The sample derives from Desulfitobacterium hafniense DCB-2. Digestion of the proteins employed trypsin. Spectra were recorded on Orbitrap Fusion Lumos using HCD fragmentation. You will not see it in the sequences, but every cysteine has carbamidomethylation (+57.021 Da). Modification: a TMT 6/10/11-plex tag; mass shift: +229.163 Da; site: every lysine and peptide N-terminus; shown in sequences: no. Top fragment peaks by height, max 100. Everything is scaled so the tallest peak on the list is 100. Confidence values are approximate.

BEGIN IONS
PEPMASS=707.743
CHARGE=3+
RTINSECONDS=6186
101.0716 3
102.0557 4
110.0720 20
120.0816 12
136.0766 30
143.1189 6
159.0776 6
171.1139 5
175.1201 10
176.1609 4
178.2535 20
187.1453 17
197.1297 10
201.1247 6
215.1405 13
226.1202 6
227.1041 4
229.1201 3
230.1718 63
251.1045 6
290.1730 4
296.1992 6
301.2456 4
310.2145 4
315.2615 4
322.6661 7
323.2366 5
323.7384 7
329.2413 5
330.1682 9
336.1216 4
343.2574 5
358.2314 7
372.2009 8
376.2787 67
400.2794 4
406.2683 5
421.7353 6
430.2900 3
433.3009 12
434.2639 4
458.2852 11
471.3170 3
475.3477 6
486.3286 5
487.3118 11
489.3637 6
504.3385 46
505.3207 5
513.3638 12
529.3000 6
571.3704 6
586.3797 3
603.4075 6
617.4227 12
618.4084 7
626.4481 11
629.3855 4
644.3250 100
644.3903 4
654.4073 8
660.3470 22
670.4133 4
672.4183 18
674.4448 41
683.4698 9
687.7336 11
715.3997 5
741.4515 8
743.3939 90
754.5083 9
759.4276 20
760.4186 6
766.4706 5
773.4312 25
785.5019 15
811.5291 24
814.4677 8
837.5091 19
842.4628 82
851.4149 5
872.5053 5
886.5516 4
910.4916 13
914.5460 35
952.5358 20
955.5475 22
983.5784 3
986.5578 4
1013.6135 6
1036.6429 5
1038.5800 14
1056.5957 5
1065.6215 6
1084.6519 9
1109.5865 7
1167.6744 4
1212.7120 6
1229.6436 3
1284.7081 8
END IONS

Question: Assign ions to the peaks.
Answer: 376.2787 [y1 +K], 504.3385 [y2 +Q], 617.4227 [y3 +L], 674.4448 [y4 +G], 837.5091 [y5 +Y], 952.5358 [y6 +D], 1065.6215 [y7 +L], 358.2314 [b1 +Q], 529.3000 [b3 +GN], 644.3250 [b4 +D], 743.3939 [b5 +V], 842.4628 [b6 +V], 955.5475 [b7 +L], 1056.5957 [b8 +T], 1284.7081 [b10 +LD], 486.3286 [y2-H2O], 487.3118 [y2-NH3], 1038.5800 [b8-H2O], 715.3997 [a5], 814.4677 [a6], 143.1189 [internal GL-CO], 171.1139 [internal GL], 187.1453 [internal LT-CO], 197.1297 [internal LT-H2O], 201.1247 [internal LD-CO], 215.1405 [internal LT], 229.1201 [internal LD], 330.1682 [internal TLD], 336.1216 [internal DYG], 101.0716 [Imm-Q], 136.0766 [Imm-Y], 230.1718 [whole tag]

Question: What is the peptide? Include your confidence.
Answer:
1) QGNDVVLTLDYGLQK	firm, 99%

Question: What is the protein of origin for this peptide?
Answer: Peptidoglycan glycosyltransferase (Dhaf_3845, B8FS73), residues 128 to 142.

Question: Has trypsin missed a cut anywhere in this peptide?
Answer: No site was missed.